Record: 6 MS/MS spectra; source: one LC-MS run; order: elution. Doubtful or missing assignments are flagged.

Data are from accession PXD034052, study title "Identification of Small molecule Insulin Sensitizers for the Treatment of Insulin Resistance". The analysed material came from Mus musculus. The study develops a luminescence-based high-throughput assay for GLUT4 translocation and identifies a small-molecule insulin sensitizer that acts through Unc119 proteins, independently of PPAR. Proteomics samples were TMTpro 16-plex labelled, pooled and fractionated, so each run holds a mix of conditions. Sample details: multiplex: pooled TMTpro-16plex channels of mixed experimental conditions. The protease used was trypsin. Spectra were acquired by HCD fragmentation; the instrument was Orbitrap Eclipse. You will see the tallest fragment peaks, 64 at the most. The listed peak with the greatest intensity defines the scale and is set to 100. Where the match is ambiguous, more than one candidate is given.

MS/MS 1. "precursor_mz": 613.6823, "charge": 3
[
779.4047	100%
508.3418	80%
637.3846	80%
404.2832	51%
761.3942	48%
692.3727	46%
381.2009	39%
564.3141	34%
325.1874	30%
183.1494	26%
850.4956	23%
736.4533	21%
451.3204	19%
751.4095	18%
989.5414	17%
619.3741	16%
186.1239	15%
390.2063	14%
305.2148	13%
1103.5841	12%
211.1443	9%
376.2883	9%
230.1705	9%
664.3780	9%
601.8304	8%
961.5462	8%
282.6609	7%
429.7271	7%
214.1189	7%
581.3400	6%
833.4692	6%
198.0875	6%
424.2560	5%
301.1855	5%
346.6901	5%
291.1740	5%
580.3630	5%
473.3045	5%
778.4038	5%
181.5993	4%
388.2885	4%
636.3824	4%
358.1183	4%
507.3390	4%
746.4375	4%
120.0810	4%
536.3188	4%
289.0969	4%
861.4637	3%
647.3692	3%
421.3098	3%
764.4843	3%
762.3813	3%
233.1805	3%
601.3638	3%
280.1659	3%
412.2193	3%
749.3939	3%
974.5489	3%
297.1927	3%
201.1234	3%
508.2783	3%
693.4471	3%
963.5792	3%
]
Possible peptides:
* (tmtpro)-VC(cam)QSPINVEGK(tmtpro) (99%)
Elemental formula: C67[13C]14H137N17[15N]4O24S
Protein's organism: Mus musculus
Interpreted peaks:
[
779.4047	100% "b4"
508.3418	80% "y2"
637.3846	80% "y3"
404.2832	51% "b1"
761.3942	48% "b4-H2O"
692.3727	46% "b3"
381.2009	39% "none"
564.3141	34% "b2"
325.1874	30% "int. PIN"
183.1494	26% "int. PI-CO"
850.4956	23% "y5"
736.4533	21% "y4"
451.3204	19% "y1"
751.4095	18% "a4"
989.5414	17% "b6"
619.3741	16% "y3-H2O"
186.1239	15% "int. NV-CO"
390.2063	14% "none"
305.2148	13% "cleaved tag"
1103.5841	12% "b7"
211.1443	9% "int. PI"
376.2883	9% "a1"
230.1705	9% "none"
664.3780	9% "a3"
601.8304	8% "none"
961.5462	8% "a6"
282.6609	7% "none"
429.7271	7% "none"
214.1189	7% "int. NV"
581.3400	6% "none"
833.4692	6% "y5-NH3"
198.0875	6% "none"
424.2560	5% "int. PINV"
301.1855	5% "none"
346.6901	5% "none"
291.1740	5% "none"
580.3630	5% "none"
473.3045	5% "none"
778.4038	5% "none"
181.5993	4% "none"
388.2885	4% "none"
636.3824	4% "none"
358.1183	4% "none"
507.3390	4% "none"
746.4375	4% "none"
120.0810	4% "none"
536.3188	4% "a2"
289.0969	4% "int. C(cam)Q"
861.4637	3% "none"
647.3692	3% "none"
421.3098	3% "none"
764.4843	3% "none"
762.3813	3% "b4-NH3"
233.1805	3% "none"
601.3638	3% "none"
280.1659	3% "none"
412.2193	3% "int. SPIN"
749.3939	3% "none"
974.5489	3% "none"
297.1927	3% "none"
201.1234	3% "none"
508.2783	3% "none"
693.4471	3% "none"
963.5792	3% "y6"
]

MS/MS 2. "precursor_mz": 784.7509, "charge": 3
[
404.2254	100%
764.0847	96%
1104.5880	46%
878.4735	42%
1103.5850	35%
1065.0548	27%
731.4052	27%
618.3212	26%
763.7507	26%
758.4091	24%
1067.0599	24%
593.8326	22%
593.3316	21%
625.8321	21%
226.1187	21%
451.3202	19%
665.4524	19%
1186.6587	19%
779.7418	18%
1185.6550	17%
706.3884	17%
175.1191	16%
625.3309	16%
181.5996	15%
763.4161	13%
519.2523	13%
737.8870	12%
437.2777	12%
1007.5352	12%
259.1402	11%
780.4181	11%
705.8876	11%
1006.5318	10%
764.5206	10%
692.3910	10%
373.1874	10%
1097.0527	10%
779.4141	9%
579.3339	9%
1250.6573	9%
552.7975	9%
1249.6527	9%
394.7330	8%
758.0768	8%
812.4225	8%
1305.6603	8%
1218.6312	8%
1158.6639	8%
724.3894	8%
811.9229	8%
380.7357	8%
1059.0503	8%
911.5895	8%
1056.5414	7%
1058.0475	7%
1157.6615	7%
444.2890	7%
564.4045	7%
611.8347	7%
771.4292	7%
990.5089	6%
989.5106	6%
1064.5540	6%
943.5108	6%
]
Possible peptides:
* (tmtpro)-RPTELM(ox)SNPQFIVDGATR (99%)
Elemental formula: C95[13C]7H167N27[15N]2O32S
Protein's organism: Mus musculus
Interpreted peaks:
[
404.2254	100% "y4"
764.0847	96% "none"
1104.5880	46% "y10 isotope"
878.4735	42% "y8"
1103.5850	35% "y10"
1065.0548	27% "none"
731.4052	27% "y7"
618.3212	26% "y6"
763.7507	26% "prec-CH4SO+++ isotope"
758.4091	24% "none"
1067.0599	24% "none"
593.8326	22% "none"
593.3316	21% "none"
625.8321	21% "b8++ isotope"
226.1187	21% "none"
451.3202	19% "none"
665.4524	19% "none"
1186.6587	19% "b8-CH4SO isotope"
779.7418	18% "none"
1185.6550	17% "b8-CH4SO"
706.3884	17% "none"
175.1191	16% "y1"
625.3309	16% "b8++"
181.5996	15% "none"
763.4161	13% "prec-CH4SO+++"
519.2523	13% "y5"
737.8870	12% "b10++"
437.2777	12% "none"
1007.5352	12% "y9 isotope"
259.1402	11% "y2-NH3"
780.4181	11% "none"
705.8876	11% "none"
1006.5318	10% "y9"
764.5206	10% "none"
692.3910	10% "none"
373.1874	10% "int. PQF"
1097.0527	10% "none"
779.4141	9% "none"
579.3339	9% "none"
1250.6573	9% "b8 isotope"
552.7975	9% "none"
1249.6527	9% "b8"
394.7330	8% "b4++"
758.0768	8% "none"
812.4225	8% "none"
1305.6603	8% "none"
1218.6312	8% "none"
1158.6639	8% "none"
724.3894	8% "none"
811.9229	8% "none"
380.7357	8% "none"
1059.0503	8% "none"
911.5895	8% "none"
1056.5414	7% "none"
1058.0475	7% "none"
1157.6615	7% "none"
444.2890	7% "none"
564.4045	7% "none"
611.8347	7% "none"
771.4292	7% "b4-NH3"
990.5089	6% "y9-NH3 isotope"
989.5106	6% "y9-NH3"
1064.5540	6% "none"
943.5108	6% "none"
]

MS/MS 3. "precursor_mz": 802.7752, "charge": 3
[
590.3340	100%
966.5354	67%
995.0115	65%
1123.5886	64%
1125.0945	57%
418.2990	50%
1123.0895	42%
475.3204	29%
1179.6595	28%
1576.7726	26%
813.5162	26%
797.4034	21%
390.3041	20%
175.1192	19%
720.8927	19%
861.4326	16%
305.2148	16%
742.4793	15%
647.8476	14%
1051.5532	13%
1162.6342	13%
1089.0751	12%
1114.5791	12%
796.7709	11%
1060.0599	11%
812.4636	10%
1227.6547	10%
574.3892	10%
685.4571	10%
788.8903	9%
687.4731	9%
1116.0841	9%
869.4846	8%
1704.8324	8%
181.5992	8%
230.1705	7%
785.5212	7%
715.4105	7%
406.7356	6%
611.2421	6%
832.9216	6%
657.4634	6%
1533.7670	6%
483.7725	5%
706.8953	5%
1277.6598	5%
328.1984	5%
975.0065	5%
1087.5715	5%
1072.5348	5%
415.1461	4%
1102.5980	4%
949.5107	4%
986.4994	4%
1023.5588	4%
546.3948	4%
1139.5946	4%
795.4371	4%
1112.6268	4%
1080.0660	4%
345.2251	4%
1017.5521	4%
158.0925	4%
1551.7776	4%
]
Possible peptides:
* (tmtpro)-IGPLAFLTASPEQVRAM(ox)ER (35%)
Interpreted peaks:
[
590.3340	100% "none"
966.5354	67% "none"
995.0115	65% "y18++"
1123.5886	64% "none"
1125.0945	57% "none"
418.2990	50% "b1"
1123.0895	42% "none"
475.3204	29% "b2"
1179.6595	28% "none"
1576.7726	26% "none"
813.5162	26% "none"
797.4034	21% "none"
390.3041	20% "a1"
175.1192	19% "y1"
720.8927	19% "none"
861.4326	16% "y15++"
305.2148	16% "cleaved tag"
742.4793	15% "none"
647.8476	14% "none"
1051.5532	13% "none"
1162.6342	13% "none"
1089.0751	12% "none"
1114.5791	12% "none"
796.7709	11% "prec-H2O+++"
1060.0599	11% "none"
812.4636	10% "none"
1227.6547	10% "none"
574.3892	10% "none"
685.4571	10% "b4"
788.8903	9% "none"
687.4731	9% "none"
1116.0841	9% "none"
869.4846	8% "none"
1704.8324	8% "y15-NH3"
181.5992	8% "none"
230.1705	7% "none"
785.5212	7% "none"
715.4105	7% "none"
406.7356	6% "none"
611.2421	6% "none"
832.9216	6% "none"
657.4634	6% "a4"
1533.7670	6% "none"
483.7725	5% "none"
706.8953	5% "none"
1277.6598	5% "none"
328.1984	5% "none"
975.0065	5% "none"
1087.5715	5% "none"
1072.5348	5% "none"
415.1461	4% "none"
1102.5980	4% "none"
949.5107	4% "none"
986.4994	4% "y18-NH3++"
1023.5588	4% "none"
546.3948	4% "none"
1139.5946	4% "none"
795.4371	4% "none"
1112.6268	4% "none"
1080.0660	4% "none"
345.2251	4% "none"
1017.5521	4% "none"
158.0925	4% "y1-NH3"
1551.7776	4% "none"
]

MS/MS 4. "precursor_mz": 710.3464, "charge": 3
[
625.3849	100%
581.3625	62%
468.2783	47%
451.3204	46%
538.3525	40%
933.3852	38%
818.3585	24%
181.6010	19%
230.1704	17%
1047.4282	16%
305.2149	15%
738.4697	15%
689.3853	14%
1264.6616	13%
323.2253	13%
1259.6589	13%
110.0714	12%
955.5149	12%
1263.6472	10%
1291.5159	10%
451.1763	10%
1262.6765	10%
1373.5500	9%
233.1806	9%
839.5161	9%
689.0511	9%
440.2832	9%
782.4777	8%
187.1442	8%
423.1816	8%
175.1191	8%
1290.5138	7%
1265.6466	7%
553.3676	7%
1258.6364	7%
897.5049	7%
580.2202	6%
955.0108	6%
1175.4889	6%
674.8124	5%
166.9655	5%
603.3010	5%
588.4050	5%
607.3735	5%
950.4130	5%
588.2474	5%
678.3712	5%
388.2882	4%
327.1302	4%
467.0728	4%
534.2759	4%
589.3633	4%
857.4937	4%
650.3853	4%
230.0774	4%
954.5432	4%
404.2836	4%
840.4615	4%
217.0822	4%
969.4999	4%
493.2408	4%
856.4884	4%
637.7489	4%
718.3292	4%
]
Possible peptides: no confident match

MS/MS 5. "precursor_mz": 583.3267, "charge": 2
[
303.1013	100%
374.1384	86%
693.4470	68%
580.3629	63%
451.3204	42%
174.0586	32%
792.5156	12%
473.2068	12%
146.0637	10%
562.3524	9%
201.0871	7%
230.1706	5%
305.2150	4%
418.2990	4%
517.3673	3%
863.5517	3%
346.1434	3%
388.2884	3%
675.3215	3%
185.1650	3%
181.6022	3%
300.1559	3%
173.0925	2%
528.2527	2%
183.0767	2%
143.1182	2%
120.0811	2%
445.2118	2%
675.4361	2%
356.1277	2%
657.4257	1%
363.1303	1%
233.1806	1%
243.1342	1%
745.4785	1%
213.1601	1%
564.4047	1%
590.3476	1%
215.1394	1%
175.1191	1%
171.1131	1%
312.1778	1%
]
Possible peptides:
* (ac)-MEAVIEK(tmtpro) (85%)
* (ac)-MEAVLEK(tmtpro) (15%)
Elemental formula: C45[13C]7H89N9[15N]2O16S
Interpreted peaks for the first candidate:
[
303.1013	100% "b2"
374.1384	86% "b3"
693.4470	68% "y3"
580.3629	63% "y2"
451.3204	42% "y1"
174.0586	32% "b1"
792.5156	12% "y4"
473.2068	12% "b4"
146.0637	10% "a1"
562.3524	9% "y2-H2O"
201.0871	7% "int. EA"
230.1706	5% "none"
305.2150	4% "cleaved tag"
418.2990	4% "none"
517.3673	3% "none"
863.5517	3% "y5"
346.1434	3% "a3"
388.2884	3% "none"
675.3215	3% "none"
185.1650	3% "int. VI-CO"
181.6022	3% "none"
300.1559	3% "int. EAV"
173.0925	2% "int. EA-CO"
528.2527	2% "none"
183.0767	2% "int. EA-H2O"
143.1182	2% "int. AV-CO"
120.0811	2% "none"
445.2118	2% "a4"
675.4361	2% "y3-H2O"
356.1277	2% "b3-H2O"
657.4257	1% "none"
363.1303	1% "none"
233.1806	1% "none"
243.1342	1% "int. IE"
745.4785	1% "none"
213.1601	1% "int. VI"
564.4047	1% "none"
590.3476	1% "none"
215.1394	1% "int. IE-CO"
175.1191	1% "none"
171.1131	1% "int. AV"
312.1778	1% "none"
]

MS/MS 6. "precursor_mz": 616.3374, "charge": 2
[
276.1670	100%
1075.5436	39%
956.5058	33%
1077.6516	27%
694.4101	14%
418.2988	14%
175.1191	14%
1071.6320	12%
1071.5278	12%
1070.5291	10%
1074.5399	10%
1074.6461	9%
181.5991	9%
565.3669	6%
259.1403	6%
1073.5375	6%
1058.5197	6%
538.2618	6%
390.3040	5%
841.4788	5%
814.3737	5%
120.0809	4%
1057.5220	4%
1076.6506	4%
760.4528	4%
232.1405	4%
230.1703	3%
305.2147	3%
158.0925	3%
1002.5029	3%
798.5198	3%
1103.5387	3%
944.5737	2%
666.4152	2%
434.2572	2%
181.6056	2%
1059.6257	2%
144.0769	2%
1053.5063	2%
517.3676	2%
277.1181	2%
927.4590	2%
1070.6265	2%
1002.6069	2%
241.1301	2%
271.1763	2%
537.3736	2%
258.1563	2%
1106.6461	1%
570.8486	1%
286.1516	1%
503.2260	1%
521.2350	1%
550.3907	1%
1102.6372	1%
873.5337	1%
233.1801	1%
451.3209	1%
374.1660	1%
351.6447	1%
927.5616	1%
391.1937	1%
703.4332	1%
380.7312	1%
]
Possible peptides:
* (tmtpro)-LFEFDTR (85%)
Elemental formula: C51[13C]7H87N11[15N]2O16
Protein's organism: Mus musculus
Interpreted peaks:
[
276.1670	100% "y2"
1075.5436	39% "none"
956.5058	33% "b5"
1077.6516	27% "none"
694.4101	14% "b3"
418.2988	14% "b1"
175.1191	14% "y1"
1071.6320	12% "none"
1071.5278	12% "none"
1070.5291	10% "none"
1074.5399	10% "none"
1074.6461	9% "none"
181.5991	9% "none"
565.3669	6% "b2"
259.1403	6% "y2-NH3"
1073.5375	6% "none"
1058.5197	6% "none"
538.2618	6% "y4"
390.3040	5% "a1"
841.4788	5% "b4"
814.3737	5% "y6"
120.0809	4% "imm. F"
1057.5220	4% "none"
1076.6506	4% "none"
760.4528	4% "none"
232.1405	4% "none"
230.1703	3% "none"
305.2147	3% "cleaved tag"
158.0925	3% "y1-NH3"
1002.5029	3% "none"
798.5198	3% "none"
1103.5387	3% "none"
944.5737	2% "none"
666.4152	2% "a3"
434.2572	2% "none"
181.6056	2% "none"
1059.6257	2% "none"
144.0769	2% "none"
1053.5063	2% "none"
517.3676	2% "none"
277.1181	2% "int. FE"
927.4590	2% "none"
1070.6265	2% "none"
1002.6069	2% "none"
241.1301	2% "none"
271.1763	2% "none"
537.3736	2% "a2"
258.1563	2% "y2-H2O"
1106.6461	1% "none"
570.8486	1% "none"
286.1516	1% "none"
503.2260	1% "none"
521.2350	1% "y4-NH3"
550.3907	1% "none"
1102.6372	1% "none"
873.5337	1% "none"
233.1801	1% "none"
451.3209	1% "none"
374.1660	1% "y3-NH3"
351.6447	1% "none"
927.5616	1% "none"
391.1937	1% "y3"
703.4332	1% "none"
380.7312	1% "none"
]